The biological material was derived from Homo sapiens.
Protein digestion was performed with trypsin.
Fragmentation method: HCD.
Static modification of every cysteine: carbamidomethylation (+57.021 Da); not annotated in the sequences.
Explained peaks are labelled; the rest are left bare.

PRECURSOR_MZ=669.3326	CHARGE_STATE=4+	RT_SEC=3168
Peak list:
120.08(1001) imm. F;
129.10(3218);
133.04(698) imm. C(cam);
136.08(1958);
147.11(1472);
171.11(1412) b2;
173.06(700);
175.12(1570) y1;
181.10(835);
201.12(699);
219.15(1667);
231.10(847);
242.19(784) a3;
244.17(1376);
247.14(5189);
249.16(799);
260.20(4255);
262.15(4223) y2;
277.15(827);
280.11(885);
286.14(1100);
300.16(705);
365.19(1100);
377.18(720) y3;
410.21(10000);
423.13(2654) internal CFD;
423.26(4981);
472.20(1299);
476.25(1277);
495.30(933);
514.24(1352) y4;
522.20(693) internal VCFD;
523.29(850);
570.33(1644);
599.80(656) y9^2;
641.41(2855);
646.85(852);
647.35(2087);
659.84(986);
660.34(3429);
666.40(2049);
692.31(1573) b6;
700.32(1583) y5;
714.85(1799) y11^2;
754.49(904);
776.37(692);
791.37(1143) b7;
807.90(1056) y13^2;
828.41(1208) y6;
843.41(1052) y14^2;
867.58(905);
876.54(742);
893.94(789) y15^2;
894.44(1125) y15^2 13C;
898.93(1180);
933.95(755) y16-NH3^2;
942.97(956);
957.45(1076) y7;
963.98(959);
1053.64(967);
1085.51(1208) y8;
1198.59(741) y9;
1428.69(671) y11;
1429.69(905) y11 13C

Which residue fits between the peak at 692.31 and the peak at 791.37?
The spacing comes out at 99.06. That corresponds to valine (V), residue mass 99.07.

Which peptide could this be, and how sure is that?
#1 LGVCFDVPTASVTEIQEKWHDSR 99%

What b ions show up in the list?
b2, b6 and b7.

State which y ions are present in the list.
y1, y2, y3, y4, y5, y6, y7, y8, y9, y11, y13, y14 and y15.

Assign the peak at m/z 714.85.
The peak at m/z 714.85 comes from y11^2, that is, the last 11 residues (TEIQEKWHDSR), charge 2+.